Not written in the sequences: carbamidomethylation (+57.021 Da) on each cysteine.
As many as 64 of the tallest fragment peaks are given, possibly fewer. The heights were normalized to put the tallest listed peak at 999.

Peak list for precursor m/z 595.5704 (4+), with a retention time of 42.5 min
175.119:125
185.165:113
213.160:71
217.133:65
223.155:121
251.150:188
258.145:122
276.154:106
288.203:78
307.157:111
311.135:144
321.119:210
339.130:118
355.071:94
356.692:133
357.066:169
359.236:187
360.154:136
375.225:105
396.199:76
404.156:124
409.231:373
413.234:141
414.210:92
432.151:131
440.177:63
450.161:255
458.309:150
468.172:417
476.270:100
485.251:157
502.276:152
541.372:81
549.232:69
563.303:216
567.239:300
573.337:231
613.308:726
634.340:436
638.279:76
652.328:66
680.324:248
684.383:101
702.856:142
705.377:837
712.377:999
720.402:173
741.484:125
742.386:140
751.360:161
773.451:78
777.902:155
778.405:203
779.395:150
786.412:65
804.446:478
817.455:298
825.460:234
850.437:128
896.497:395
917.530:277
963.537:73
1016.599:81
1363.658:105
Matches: {"HIYAQVIAPN[Ammonia-loss]GSEVLVAASTVEK": "70%"}
Observed mass: 2378.252 Da
Explained peaks:
185.165,internal VI-CO
213.160,internal VI
223.155,a2
251.150,b2
258.145,y2-H2O
276.154,y2
307.157,b5 2+
339.130,internal PN[Ammonia-loss]GS
356.692,b6 2+
375.225,y3
396.199,b3-H2O
413.234,b7 2+
414.210,b3
468.172,internal PN[Ammonia-loss]GSE
476.270,y4
485.251,b4
563.303,y5
567.239,internal PN[Ammonia-loss]GSEV
613.308,b5
634.340,y6
684.383,a6
705.377,y7
712.377,b6
742.386,y15 2+
777.902,y16 2+
778.405,y16 2+ 13C
804.446,y8
825.460,b7
896.497,b8
917.530,y9
1016.599,y10
1363.658,b13

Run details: Experimental condition: method: data-dependent acquisition. The protease used was trypsin. Ions fragmented via HCD.